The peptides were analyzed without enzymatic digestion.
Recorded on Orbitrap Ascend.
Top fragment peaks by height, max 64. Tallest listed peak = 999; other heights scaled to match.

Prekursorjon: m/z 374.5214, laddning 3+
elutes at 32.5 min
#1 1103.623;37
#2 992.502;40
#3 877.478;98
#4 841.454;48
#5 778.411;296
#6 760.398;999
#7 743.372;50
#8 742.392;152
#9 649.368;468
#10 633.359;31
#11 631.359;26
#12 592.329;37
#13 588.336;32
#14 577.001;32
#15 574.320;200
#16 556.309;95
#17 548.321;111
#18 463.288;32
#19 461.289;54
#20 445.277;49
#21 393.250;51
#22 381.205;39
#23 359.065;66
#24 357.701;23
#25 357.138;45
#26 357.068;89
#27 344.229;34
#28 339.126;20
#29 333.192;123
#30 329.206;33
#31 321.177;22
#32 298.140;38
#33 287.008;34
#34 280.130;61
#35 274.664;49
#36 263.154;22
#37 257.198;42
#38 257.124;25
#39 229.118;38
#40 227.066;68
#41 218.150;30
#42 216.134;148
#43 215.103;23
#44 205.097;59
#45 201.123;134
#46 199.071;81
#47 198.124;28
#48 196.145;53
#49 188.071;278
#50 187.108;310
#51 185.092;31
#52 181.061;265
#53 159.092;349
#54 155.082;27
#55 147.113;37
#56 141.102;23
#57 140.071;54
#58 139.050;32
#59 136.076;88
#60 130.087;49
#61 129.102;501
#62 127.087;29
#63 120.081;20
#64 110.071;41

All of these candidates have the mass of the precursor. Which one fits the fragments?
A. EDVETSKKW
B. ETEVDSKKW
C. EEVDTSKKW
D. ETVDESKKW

A. Count of matched b and y ions: 9 for A, 6 for B, 7 for C and 6 for D.

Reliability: confident
Marked peaks:
205.097  y1
333.192  y2
461.289  y3
548.321  y4
274.664  y4^2
649.368  y5
778.411  y6
877.478  y7
992.502  y8
631.359  y5-H2O
760.398  y6-H2O
227.066  b2-H2O
187.108  int DV-CO
198.124  int SK-H2O
201.123  int VE-CO
215.103  int DV
216.134  int SK
229.118  int VE
257.198  int KK
344.229  int SKK
445.277  int TSKK
159.092  W immonium